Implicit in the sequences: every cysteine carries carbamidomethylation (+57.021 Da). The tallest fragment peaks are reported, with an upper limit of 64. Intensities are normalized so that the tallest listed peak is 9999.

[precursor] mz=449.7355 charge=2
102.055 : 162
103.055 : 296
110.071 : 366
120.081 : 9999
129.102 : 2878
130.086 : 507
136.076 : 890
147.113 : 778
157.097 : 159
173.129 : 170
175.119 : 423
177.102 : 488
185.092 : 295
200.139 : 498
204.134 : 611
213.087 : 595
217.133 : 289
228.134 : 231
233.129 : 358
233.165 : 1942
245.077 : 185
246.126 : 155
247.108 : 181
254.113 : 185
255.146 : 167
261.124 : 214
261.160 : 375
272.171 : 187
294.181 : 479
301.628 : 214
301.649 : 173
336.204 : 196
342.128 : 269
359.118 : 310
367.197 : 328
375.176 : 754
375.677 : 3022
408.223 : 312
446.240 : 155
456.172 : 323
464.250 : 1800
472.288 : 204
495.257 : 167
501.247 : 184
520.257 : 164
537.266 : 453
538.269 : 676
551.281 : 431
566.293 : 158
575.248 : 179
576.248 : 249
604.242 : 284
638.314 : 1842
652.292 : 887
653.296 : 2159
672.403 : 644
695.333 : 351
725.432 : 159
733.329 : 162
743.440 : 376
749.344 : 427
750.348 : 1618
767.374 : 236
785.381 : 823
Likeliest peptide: LFSSPYGK
Reliability: almost certain
Modified residues: none | Calculated mass: 897.4596 Da | Precursor error: -3.5 ppm | Intensity explained: 56% | Cleavages seen: 7 of 7 | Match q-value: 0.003 | Precursor neutral mass: 897.456 Da
Peak assignments:
102.055 : 162 <?>
103.055 : 296 <?>
110.071 : 366 <?>
120.081 : 9999 <immonium F>
129.102 : 2878 <y1-H2O>
130.086 : 507 <y1-NH3>
136.076 : 890 <immonium Y>
147.113 : 778 <y1>
157.097 : 159 <SP-CO internal>
173.129 : 170 <?>
175.119 : 423 <?>
177.102 : 488 <?>
185.092 : 295 <SP internal>
200.139 : 498 <?>
204.134 : 611 <y2>
213.087 : 595 <?>
217.133 : 289 <?>
228.134 : 231 <?>
233.129 : 358 <PY-CO internal>
233.165 : 1942 <a2>
245.077 : 185 <?>
246.126 : 155 <?>
247.108 : 181 <?>
254.113 : 185 <?>
255.146 : 167 <?>
261.124 : 214 <PY internal>
261.160 : 375 <b2>
272.171 : 187 <?>
294.181 : 479 <?>
301.628 : 214 <?>
301.649 : 173 <?>
336.204 : 196 <?>
342.128 : 269 <?>
359.118 : 310 <?>
367.197 : 328 <y3>
375.176 : 754 <?>
375.677 : 3022 <?>
408.223 : 312 <?>
446.240 : 155 <y4-H2O>
456.172 : 323 <?>
464.250 : 1800 <y4>
472.288 : 204 <?>
495.257 : 167 <?>
501.247 : 184 <?>
520.257 : 164 <?>
537.266 : 453 <?>
538.269 : 676 <?>
551.281 : 431 <y5>
566.293 : 158 <?>
575.248 : 179 <?>
576.248 : 249 <?>
604.242 : 284 <?>
638.314 : 1842 <y6>
652.292 : 887 <?>
653.296 : 2159 <?>
672.403 : 644 <?>
695.333 : 351 <b6>
725.432 : 159 <?>
733.329 : 162 <?>
743.440 : 376 <?>
749.344 : 427 <?>
750.348 : 1618 <?>
767.374 : 236 <y7-H2O>
785.381 : 823 <y7>

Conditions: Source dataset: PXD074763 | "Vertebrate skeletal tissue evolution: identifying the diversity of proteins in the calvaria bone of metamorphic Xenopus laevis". Species: Xenopus laevis. The study characterises the protein composition of calvaria (frontoparietal) bone from metamorphic Xenopus laevis tadpoles, to compare variation between sister proteins produced by gene duplication. Bone matrix proteins were extracted sequentially with guanidine (E1) and then EDTA (E2) and analysed by shotgun proteomics. Experimental condition: material: calvaria bone (frontoparietal); time: stage NF60 (metamorphic tadpole). Proteins were cut into peptides with trypsin. Run on Q Exactive HF-X, fragmented with HCD.